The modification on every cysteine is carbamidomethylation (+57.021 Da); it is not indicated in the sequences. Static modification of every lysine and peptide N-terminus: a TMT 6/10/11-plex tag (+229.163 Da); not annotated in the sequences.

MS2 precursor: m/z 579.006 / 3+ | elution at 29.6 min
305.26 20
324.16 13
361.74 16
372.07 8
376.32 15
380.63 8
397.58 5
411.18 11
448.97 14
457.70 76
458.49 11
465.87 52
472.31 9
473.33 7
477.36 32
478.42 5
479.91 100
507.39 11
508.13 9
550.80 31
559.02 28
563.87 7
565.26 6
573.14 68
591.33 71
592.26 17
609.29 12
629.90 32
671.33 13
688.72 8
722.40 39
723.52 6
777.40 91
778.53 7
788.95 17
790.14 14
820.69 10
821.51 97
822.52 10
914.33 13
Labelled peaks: y1 +K (376.32) | y2 +T (477.36) | y3 +N (591.33) | y4 +W (777.40) | y5 +H (914.33) | y5²⁺ (457.70) | y6²⁺ +V (507.39) | y9²⁺ +LHL (688.72) | b2 +EL (472.31) | b3 +H (609.29) | b3²⁺ (305.26) | b4 +L (722.40) | b4²⁺ (361.74) | b5 +V (821.51) | b5²⁺ (411.18) | b6²⁺ +H (479.91) | b8²⁺ +WN (629.90) | b9-H2O²⁺ (671.33) | y2+i (478.42) | y3+i (592.26) | b4+i (723.52) | y4+i (778.53) | b5+i (822.52)
Rank 1: ELHLVHWNTK (99%)
Modifications: only the fixed ones
Formula: C75[13C]8H129N19[15N]2O19
Calculated monoisotopic mass: 1733.9983 Da
Matched intensity: 70%
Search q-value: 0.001
Neutral mass: 1733.996 Da

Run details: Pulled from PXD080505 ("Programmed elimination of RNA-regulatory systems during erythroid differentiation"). Species listed for the study: Homo sapiens and Mus musculus. Proteins were subjected to digestion with trypsin. Spectra were acquired by CID fragmentation. Fragment tolerance: 0.5 m/z.